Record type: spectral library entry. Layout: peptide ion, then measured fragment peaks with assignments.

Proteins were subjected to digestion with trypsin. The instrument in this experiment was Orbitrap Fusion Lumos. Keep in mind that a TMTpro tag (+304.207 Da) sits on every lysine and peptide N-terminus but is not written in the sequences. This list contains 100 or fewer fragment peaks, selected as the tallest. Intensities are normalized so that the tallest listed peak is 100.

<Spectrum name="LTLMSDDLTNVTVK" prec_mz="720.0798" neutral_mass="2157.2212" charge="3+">
<peaks>
<ion MZ="120.081" i="13.1"/>
<ion MZ="201.123" i="6.2" ann="internal VT"/>
<ion MZ="203.066" i="4.0" ann="internal SD"/>
<ion MZ="216.098" i="6.5" ann="internal TN"/>
<ion MZ="226.813" i="18.6"/>
<ion MZ="226.829" i="23.1"/>
<ion MZ="230.170" i="6.8"/>
<ion MZ="232.140" i="12.4"/>
<ion MZ="232.177" i="2.6"/>
<ion MZ="244.093" i="5.9"/>
<ion MZ="297.155" i="2.3" ann="internal TNV-H2O"/>
<ion MZ="305.215" i="7.1" ann="tag ion"/>
<ion MZ="309.201" i="9.1"/>
<ion MZ="315.166" i="3.7" ann="internal TNV"/>
<ion MZ="318.093" i="21.7" ann="internal SDD"/>
<ion MZ="342.164" i="3.9"/>
<ion MZ="370.674" i="3.5"/>
<ion MZ="381.177" i="4.0"/>
<ion MZ="382.238" i="10.6"/>
<ion MZ="395.225" i="8.9"/>
<ion MZ="399.186" i="3.6"/>
<ion MZ="404.282" i="6.4"/>
<ion MZ="418.298" i="20.2" ann="b1"/>
<ion MZ="420.208" i="4.5"/>
<ion MZ="425.756" i="11.5"/>
<ion MZ="449.133" i="11.8" ann="internal MSDD"/>
<ion MZ="450.318" i="4.4"/>
<ion MZ="451.320" i="97.4" ann="y1"/>
<ion MZ="451.767" i="9.1"/>
<ion MZ="475.320" i="7.2"/>
<ion MZ="519.345" i="17.4" ann="b2"/>
<ion MZ="525.303" i="6.2"/>
<ion MZ="531.777" i="10.4"/>
<ion MZ="540.783" i="4.2"/>
<ion MZ="546.261" i="4.1"/>
<ion MZ="546.355" i="12.2"/>
<ion MZ="550.388" i="53.9" ann="y2"/>
<ion MZ="574.835" i="5.0"/>
<ion MZ="604.377" i="9.2"/>
<ion MZ="614.420" i="7.1" ann="b3-H2O"/>
<ion MZ="632.430" i="81.9" ann="b3"/>
<ion MZ="638.841" i="11.3"/>
<ion MZ="647.846" i="22.2"/>
<ion MZ="650.435" i="6.0"/>
<ion MZ="651.436" i="100.0" ann="y3"/>
<ion MZ="683.321" i="9.3"/>
<ion MZ="710.437" i="7.1"/>
<ion MZ="740.341" i="24.1"/>
<ion MZ="750.508" i="11.9" ann="y4"/>
<ion MZ="763.470" i="60.2" ann="b4"/>
<ion MZ="789.442" i="56.9"/>
<ion MZ="828.467" i="3.2"/>
<ion MZ="839.407" i="18.3"/>
<ion MZ="847.503" i="4.9"/>
<ion MZ="850.506" i="11.9" ann="b5"/>
<ion MZ="864.542" i="10.7" ann="y5"/>
<ion MZ="869.241" i="2.8"/>
<ion MZ="873.627" i="2.5"/>
<ion MZ="875.296" i="2.8"/>
<ion MZ="893.908" i="2.5"/>
<ion MZ="902.527" i="24.1"/>
<ion MZ="938.479" i="11.2"/>
<ion MZ="948.559" i="2.7" ann="y6-NH3"/>
<ion MZ="965.514" i="17.3"/>
<ion MZ="966.536" i="3.3"/>
<ion MZ="992.966" i="3.8"/>
<ion MZ="993.484" i="4.0"/>
<ion MZ="999.981" i="6.3"/>
<ion MZ="1000.573" i="4.3"/>
<ion MZ="1001.472" i="5.0"/>
<ion MZ="1009.513" i="21.0"/>
<ion MZ="1049.597" i="9.5"/>
<ion MZ="1079.552" i="5.3"/>
<ion MZ="1080.556" i="94.6" ann="b7"/>
<ion MZ="1108.585" i="7.4"/>
<ion MZ="1113.644" i="2.6"/>
<ion MZ="1125.547" i="2.5"/>
<ion MZ="1193.638" i="14.5" ann="b8"/>
<ion MZ="1212.712" i="4.6"/>
<ion MZ="1219.714" i="2.6"/>
<ion MZ="1276.670" i="6.2" ann="b9-H2O"/>
<ion MZ="1277.601" i="3.1"/>
<ion MZ="1279.595" i="3.4"/>
<ion MZ="1281.619" i="5.2"/>
<ion MZ="1283.625" i="10.1"/>
<ion MZ="1294.690" i="7.5" ann="b9"/>
<ion MZ="1377.955" i="2.5"/>
<ion MZ="1408.720" i="3.3" ann="b10"/>
<ion MZ="2177.024" i="3.3"/>
</peaks>
</Spectrum>
Match confidence: high

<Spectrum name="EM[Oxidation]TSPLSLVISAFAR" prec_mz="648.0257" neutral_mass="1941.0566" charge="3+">
<peaks>
<ion MZ="118.183" i="8.3"/>
<ion MZ="119.260" i="8.5"/>
<ion MZ="169.377" i="8.6"/>
<ion MZ="175.119" i="9.7" ann="y1"/>
<ion MZ="183.149" i="18.6"/>
<ion MZ="217.899" i="7.8"/>
<ion MZ="226.815" i="100.0"/>
<ion MZ="226.831" i="45.3"/>
<ion MZ="228.644" i="9.9"/>
<ion MZ="243.381" i="9.8"/>
<ion MZ="280.165" i="36.7" ann="internal SPL-H2O"/>
<ion MZ="298.175" i="9.9" ann="internal SPL"/>
<ion MZ="310.597" i="7.7"/>
<ion MZ="318.670" i="8.9"/>
<ion MZ="332.669" i="15.1"/>
<ion MZ="341.672" i="13.0"/>
<ion MZ="354.172" i="8.9"/>
<ion MZ="367.179" i="15.5"/>
<ion MZ="376.184" i="45.9"/>
<ion MZ="424.711" i="9.6"/>
<ion MZ="434.256" i="24.6" ann="b1"/>
<ion MZ="464.260" i="17.3" ann="y4"/>
<ion MZ="480.643" i="8.6"/>
<ion MZ="551.290" i="37.8" ann="y5"/>
<ion MZ="581.292" i="12.0" ann="b2"/>
<ion MZ="639.401" i="9.5"/>
<ion MZ="664.375" i="68.3" ann="y6"/>
<ion MZ="682.337" i="16.5" ann="b3"/>
<ion MZ="705.377" i="10.2" ann="b4-CH4SO"/>
<ion MZ="745.381" i="11.6"/>
<ion MZ="751.363" i="13.6" ann="b4-H2O"/>
<ion MZ="763.442" i="50.0" ann="y7"/>
<ion MZ="769.370" i="85.5" ann="b4"/>
<ion MZ="833.490" i="28.2"/>
<ion MZ="876.531" i="27.0" ann="y8"/>
<ion MZ="963.562" i="44.0" ann="y9"/>
<ion MZ="1048.532" i="12.8" ann="b7-H2O"/>
<ion MZ="1154.493" i="10.2"/>
<ion MZ="1173.699" i="39.8" ann="y11"/>
<ion MZ="1483.416" i="10.7"/>
</peaks>
</Spectrum>
Match confidence: high

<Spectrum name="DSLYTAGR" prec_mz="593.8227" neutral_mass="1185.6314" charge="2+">
<peaks>
<ion MZ="175.118" i="14.3" ann="y1"/>
<ion MZ="215.113" i="4.1" ann="y2-NH3"/>
<ion MZ="226.819" i="27.2"/>
<ion MZ="230.169" i="5.8"/>
<ion MZ="232.176" i="3.0"/>
<ion MZ="239.095" i="2.6"/>
<ion MZ="247.107" i="2.4"/>
<ion MZ="272.171" i="5.8"/>
<ion MZ="285.008" i="5.1"/>
<ion MZ="286.150" i="4.0" ann="y3-NH3"/>
<ion MZ="300.062" i="2.6"/>
<ion MZ="303.177" i="4.3" ann="y3"/>
<ion MZ="305.216" i="3.4" ann="tag ion"/>
<ion MZ="323.224" i="5.4"/>
<ion MZ="324.383" i="2.3"/>
<ion MZ="355.070" i="6.5"/>
<ion MZ="356.069" i="10.1"/>
<ion MZ="387.198" i="3.0" ann="y4-NH3"/>
<ion MZ="404.221" i="3.7" ann="y4"/>
<ion MZ="420.242" i="11.5" ann="b1"/>
<ion MZ="433.733" i="4.3"/>
<ion MZ="451.317" i="5.0"/>
<ion MZ="465.235" i="2.4" ann="internal SLYT"/>
<ion MZ="479.233" i="5.1"/>
<ion MZ="507.271" i="7.0" ann="b2"/>
<ion MZ="561.329" i="5.3"/>
<ion MZ="567.287" i="6.6" ann="y5"/>
<ion MZ="572.811" i="4.0"/>
<ion MZ="584.817" i="8.1" ann="parent-H2O^2+"/>
<ion MZ="620.356" i="23.2" ann="b3"/>
<ion MZ="680.369" i="3.7" ann="y6"/>
<ion MZ="767.402" i="65.4" ann="y7"/>
<ion MZ="783.422" i="12.4" ann="b4"/>
<ion MZ="787.883" i="2.5"/>
<ion MZ="866.457" i="4.9" ann="b5-H2O"/>
<ion MZ="871.387" i="2.1"/>
<ion MZ="882.426" i="3.4"/>
<ion MZ="884.462" i="3.5" ann="b5"/>
<ion MZ="955.484" i="3.5"/>
<ion MZ="957.475" i="8.4"/>
<ion MZ="983.479" i="3.0"/>
<ion MZ="987.493" i="4.9"/>
<ion MZ="1009.482" i="6.4"/>
<ion MZ="1014.498" i="14.1"/>
<ion MZ="1025.499" i="40.1"/>
<ion MZ="1027.500" i="60.8"/>
<ion MZ="1029.512" i="45.2"/>
<ion MZ="1031.518" i="100.0"/>
<ion MZ="1056.501" i="6.2"/>
<ion MZ="1186.987" i="2.6"/>
</peaks>
</Spectrum>
Match confidence: high